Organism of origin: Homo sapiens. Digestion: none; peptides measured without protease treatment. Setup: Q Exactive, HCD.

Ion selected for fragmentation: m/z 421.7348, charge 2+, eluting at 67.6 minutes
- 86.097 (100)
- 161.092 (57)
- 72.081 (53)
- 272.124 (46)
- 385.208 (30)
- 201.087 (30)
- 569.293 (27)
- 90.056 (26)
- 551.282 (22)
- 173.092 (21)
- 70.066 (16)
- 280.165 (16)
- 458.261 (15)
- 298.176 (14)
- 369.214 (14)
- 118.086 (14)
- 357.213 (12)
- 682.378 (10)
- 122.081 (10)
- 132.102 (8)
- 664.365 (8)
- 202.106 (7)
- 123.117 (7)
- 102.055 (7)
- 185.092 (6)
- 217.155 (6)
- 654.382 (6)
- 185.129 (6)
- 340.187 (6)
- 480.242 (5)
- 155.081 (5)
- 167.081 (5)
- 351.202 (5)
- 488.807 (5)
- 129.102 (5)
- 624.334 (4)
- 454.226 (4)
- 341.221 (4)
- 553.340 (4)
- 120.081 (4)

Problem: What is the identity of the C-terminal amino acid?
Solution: Alanine, i.e. A.

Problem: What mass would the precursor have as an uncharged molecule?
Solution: In daltons, 841.455, from (m/z − 1.00728) × 2.

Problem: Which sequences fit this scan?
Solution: {"AEALPSLAA": "99%"}

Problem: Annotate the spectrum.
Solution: immonium P at 70.066, immonium L/I at 86.097, y1 at 90.056, immonium E at 102.055, y2 at 161.092, internal PS-H2O at 167.081, a2 at 173.092, internal PS at 185.092, internal AL at 185.129, b2 at 201.087, b3 at 272.124, internal LPS-H2O at 280.165, internal LPS at 298.176, a4 at 357.213, internal ALPS at 369.214, b4 at 385.208, y5 at 458.261, b6-H2O at 551.282, y6-H2O at 553.340, b6 at 569.293, a7 at 654.382, b7-H2O at 664.365, b7 at 682.378

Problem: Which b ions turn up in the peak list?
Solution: b2, b3, b4, b6 and b7.

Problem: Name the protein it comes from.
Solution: MHC class II transactivator (CIITA, P33076), residues 1036 to 1044.

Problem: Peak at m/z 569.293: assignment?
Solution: m/z 569.293 = b6; the first 6 residues (AEALPS), charge 1+.